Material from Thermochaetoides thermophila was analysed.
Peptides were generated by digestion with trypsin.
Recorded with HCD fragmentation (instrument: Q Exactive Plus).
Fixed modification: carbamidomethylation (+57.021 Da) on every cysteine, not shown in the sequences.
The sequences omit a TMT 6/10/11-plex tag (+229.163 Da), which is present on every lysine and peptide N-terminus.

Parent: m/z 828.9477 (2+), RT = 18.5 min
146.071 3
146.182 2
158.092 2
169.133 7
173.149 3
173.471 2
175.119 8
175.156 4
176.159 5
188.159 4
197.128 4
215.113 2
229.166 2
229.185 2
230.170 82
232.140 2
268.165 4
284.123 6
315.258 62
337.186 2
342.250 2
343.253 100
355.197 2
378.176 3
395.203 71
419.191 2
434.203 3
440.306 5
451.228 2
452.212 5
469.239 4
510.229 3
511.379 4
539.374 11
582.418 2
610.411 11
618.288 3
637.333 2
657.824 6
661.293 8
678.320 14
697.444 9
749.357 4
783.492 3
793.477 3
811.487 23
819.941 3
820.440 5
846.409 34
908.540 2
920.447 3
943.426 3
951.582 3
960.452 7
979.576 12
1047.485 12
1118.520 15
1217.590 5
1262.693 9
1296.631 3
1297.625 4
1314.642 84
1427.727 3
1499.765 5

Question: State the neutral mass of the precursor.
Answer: Taking the proton mass 1.00728 off the m/z and then multiplying by 2 gives 1655.881 Da.

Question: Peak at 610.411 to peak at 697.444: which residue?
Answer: gap=87.033; residue=serine (S); residue mass=87.032

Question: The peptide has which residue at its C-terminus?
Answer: The residue is arginine (R).

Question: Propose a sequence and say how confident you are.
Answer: LPVASNPAPADYGR - near certain, 99%

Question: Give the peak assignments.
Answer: {"b1": 343.253, "y13": 1314.642, "whole tag": 230.170, "y3": 395.203, "a1": 315.258, "y8": 846.409, "b6": 811.487, "y11": 1118.520, "y6": 678.320, "b8": 979.576, "y10": 1047.485, "b4": 610.411, "b3": 539.374, "b11": 1262.693, "b5": 697.444, "y1": 175.119, "y6-NH3": 661.293, "y9": 960.452, "internal PV-CO": 169.133, "y13²⁺": 657.824, "internal PAD": 284.123, "precursor-NH3²⁺": 820.440, "internal PAPAD": 452.212, "b2": 440.306, "y12": 1217.590, "a3": 511.379, "internal PV": 197.128, "internal PVA": 268.165, "y7": 749.357, "internal PVASN": 469.239, "y13-NH3": 1297.625, "a6": 783.492, "y9-NH3": 943.426, "y4": 510.229, "a8": 951.582, "b6-H2O": 793.477, "y3-NH3": 378.176, "precursor-H2O²⁺": 819.941, "y13-H2O": 1296.631, "b7": 908.540, "a4": 582.418, "internal PAPA": 337.186, "internal PVAS": 355.197, "y2": 232.140, "y2-NH3": 215.113, "y1-NH3": 158.092}

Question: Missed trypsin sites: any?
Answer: No.